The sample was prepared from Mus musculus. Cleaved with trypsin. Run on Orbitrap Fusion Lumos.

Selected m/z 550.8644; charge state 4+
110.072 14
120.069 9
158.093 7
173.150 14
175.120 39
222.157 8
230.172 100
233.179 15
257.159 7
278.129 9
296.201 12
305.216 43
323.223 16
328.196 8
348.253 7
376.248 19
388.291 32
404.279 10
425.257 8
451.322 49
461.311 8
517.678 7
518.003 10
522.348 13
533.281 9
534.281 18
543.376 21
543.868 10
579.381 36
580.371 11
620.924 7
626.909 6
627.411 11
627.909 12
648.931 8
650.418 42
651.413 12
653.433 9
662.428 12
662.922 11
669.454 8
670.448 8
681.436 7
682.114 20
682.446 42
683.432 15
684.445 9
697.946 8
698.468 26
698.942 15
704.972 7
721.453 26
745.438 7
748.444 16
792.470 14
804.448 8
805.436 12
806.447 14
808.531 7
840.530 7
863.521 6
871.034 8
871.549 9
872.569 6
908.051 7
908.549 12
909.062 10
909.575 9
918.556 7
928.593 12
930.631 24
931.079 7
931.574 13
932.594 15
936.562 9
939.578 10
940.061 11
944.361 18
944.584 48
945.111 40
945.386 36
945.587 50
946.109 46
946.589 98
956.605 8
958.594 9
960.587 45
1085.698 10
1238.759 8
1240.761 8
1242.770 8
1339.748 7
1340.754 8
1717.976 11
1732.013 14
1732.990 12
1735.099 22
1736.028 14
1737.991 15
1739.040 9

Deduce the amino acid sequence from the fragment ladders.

The precursor's neutral mass is 2199.428 Da, given m/z 550.8644 and charge 4+.

Reading the y ions from the C-terminus, with water plus a proton (19.018) as the start:
y1 451.322: +432.304 = K(+304.21)
y2 522.348: +71.026 = A
y3 579.381: +57.033 = G
y4 650.418: +71.037 = A
y5 721.453: +71.035 = A
y7 863.521: +142.068 = a gap consistent with A + A
y8 960.587: +97.066 = P
Delta mass, final y ion to intact peptide (MH+): 1239.85 = an open gap

Partial sequence: <1239.85>P<142.068>AAGAK[TMTpro].

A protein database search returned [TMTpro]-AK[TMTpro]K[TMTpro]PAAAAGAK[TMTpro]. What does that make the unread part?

1239.85 = [TMTpro]-AK[TMTpro]K[TMTpro] (calculated 1239.848)
142.068 = AA (calculated 142.074)
Peptide mass: 2199.421 Da (calculated).

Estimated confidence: confident
Fragment ions: 451.322 [y1], 522.348 [y2], 579.381 [y3], 650.418 [y4], 721.453 [y5], 863.521 [y7], 960.587 [y8], 376.248 [b1], 620.924 [b3^2+], 669.454 [b4^2+], 704.972 [b5^2+], 517.678 [b7^3+], 348.253 [a1]